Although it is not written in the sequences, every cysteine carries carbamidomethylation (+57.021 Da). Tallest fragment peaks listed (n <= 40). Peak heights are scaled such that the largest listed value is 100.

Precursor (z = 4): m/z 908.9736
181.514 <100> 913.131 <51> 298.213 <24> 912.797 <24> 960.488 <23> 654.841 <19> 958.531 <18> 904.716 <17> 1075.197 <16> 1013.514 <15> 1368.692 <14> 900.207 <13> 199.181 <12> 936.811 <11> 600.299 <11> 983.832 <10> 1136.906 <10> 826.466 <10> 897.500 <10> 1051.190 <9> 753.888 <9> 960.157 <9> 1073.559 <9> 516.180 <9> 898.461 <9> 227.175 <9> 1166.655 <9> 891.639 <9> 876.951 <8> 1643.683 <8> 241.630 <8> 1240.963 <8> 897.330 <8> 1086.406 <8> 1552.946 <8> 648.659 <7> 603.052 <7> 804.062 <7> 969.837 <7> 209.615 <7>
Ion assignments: 958.531 -> y_10, 1073.559 -> y_11 +D, 1368.692 -> y_27^2+, 912.797 -> y_27^3+, 960.157 -> y_29^3+ +AA, 983.832 -> y_30^3+ +A, 1051.190 -> y_32^3+ +DS, 227.175 -> b_2 +LL, 298.213 -> b_3 +A, 826.466 -> b_9, 897.500 -> b_10 +A, 199.181 -> a_2, 904.716 -> parent-NH3^4+, 913.131 -> y_27^3+ M+1, 960.488 -> y_29^3+ M+1
Call: LLALADSAAAPPGSHSPLDPVFPTPHDPTLTAATAGR (90%)
Modified residues: none | Molecular formula: C162H254N44O51 | Bonds covered: 9 of 36 | From protein: Uncharacterized protein (CHLRE_09g402182v5, A0A2K3DF28) | Species: Chlamydomonas reinhardtii | Neutral mass: 3631.865 Da | Residues whose order the peaks leave open: L4-A5, D6-S7, P11-H26, P28-R37

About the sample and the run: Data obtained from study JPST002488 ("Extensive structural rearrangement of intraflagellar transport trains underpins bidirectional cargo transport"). Source organism: Chlamydomonas reinhardtii. Proteins were cut into peptides with trypsin. Mass spectrometer used: Orbitrap Eclipse.